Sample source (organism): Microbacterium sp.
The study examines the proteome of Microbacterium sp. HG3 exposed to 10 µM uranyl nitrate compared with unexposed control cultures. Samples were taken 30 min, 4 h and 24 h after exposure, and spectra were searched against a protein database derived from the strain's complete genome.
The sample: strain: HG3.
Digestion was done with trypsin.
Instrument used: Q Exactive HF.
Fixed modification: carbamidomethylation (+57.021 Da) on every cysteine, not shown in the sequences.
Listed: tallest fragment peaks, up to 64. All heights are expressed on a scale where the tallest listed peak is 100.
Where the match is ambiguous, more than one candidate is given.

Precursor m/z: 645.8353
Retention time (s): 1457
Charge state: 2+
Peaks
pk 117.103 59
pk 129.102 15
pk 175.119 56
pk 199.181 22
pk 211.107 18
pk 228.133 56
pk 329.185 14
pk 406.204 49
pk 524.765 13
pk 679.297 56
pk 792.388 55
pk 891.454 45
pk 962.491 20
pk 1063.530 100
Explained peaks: 175.119 = y1; 406.204 = y4; 679.297 = y7; 792.388 = y8; 891.454 = y9; 962.491 = y10; 1063.530 = y11; 228.133 = b2; 329.185 = b3; 211.107 = b2-NH3
Candidates, best first:
1. VQTAVLSADGSSR 99%
Mods: none
Calculated monoisotopic mass: 1289.6575 Da
Share of listed intensity explained: 81%
Bonds covered: 7 of 12
Residues whose order the peaks leave open: V1-Q2, S7-D9, G10-S12